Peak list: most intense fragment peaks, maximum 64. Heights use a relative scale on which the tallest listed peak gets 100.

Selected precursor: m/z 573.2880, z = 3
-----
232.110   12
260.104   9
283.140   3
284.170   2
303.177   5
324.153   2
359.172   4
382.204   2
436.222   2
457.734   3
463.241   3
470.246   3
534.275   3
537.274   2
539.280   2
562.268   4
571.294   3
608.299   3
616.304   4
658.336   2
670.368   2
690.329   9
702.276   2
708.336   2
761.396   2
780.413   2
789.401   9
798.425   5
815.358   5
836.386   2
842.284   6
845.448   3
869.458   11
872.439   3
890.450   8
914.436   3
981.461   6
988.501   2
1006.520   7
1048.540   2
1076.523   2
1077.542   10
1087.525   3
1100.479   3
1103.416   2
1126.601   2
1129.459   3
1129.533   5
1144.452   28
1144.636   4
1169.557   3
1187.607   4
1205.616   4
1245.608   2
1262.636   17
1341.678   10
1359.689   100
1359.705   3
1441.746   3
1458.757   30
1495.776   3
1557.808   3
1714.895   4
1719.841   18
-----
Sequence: C(+57.02)VVPGQAHAQVTWHK
Match probability: 0.99
Modifications: carbamidomethylation on C1
Molecular formula: C76H116N24O20S
Calculated mass: 1716.8518 Da
Error: -5.6 ppm
Backbone bonds with an ion: 13 of 14
From protein: Basement membrane-specific heparan sulfate proteoglycan core protein (Hspg2, Q05793)
Species: Mus musculus
Measured neutral mass: 1716.842 Da
Marked peaks:
-----
232.110   12 a2
260.104   9 b2
283.140   3 int(PGQ)
284.170   2 y2
303.177   5 n/a
324.153   2 n/a
359.172   4 b3
382.204   2 int(VPGQ)
436.222   2 n/a
457.734   3 n/a
463.241   3 n/a
470.246   3 y3
534.275   3 n/a
537.274   2 n/a
539.280   2 y9^2
562.268   4 int(PGQAHA)
571.294   3 y4
608.299   3 n/a
616.304   4 b12-NH3^2
658.336   2 n/a
670.368   2 y5
690.329   9 n/a
702.276   2 n/a
708.336   2 n/a
761.396   2 n/a
780.413   2 y6-H2O
789.401   9 n/a
798.425   5 y6
815.358   5 n/a
836.386   2 n/a
842.284   6 n/a
845.448   3 n/a
869.458   11 y7
872.439   3 n/a
890.450   8 n/a
914.436   3 n/a
981.461   6 n/a
988.501   2 y8-H2O
1006.520   7 y8
1048.540   2 n/a
1076.523   2 n/a
1077.542   10 y9
1087.525   3 n/a
1100.479   3 n/a
1103.416   2 n/a
1126.601   2 n/a
1129.459   3 n/a
1129.533   5 b11-H2O
1144.452   28 n/a
1144.636   4 n/a
1169.557   3 n/a
1187.607   4 y10-H2O
1205.616   4 y10
1245.608   2 y11-NH3
1262.636   17 y11
1341.678   10 y12-H2O
1359.689   100 y12
1359.705   3 n/a
1441.746   3 y13-NH3
1458.757   30 y13
1495.776   3 n/a
1557.808   3 y14
1714.895   4 n/a
1719.841   18 n/a
-----

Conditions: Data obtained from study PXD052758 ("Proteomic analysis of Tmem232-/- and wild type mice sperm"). The sample originates from Mus musculus. Recorded for this sample: material: sperm from caudal epididymis; time: 8 weeks old; multiplexed genotypes: Tmem232 knockout and wild type. Peptides were generated by digestion with trypsin. The peptides were measured on timsTOF Pro. Fragments with a clear isotope pattern were recalculated as singly charged ions.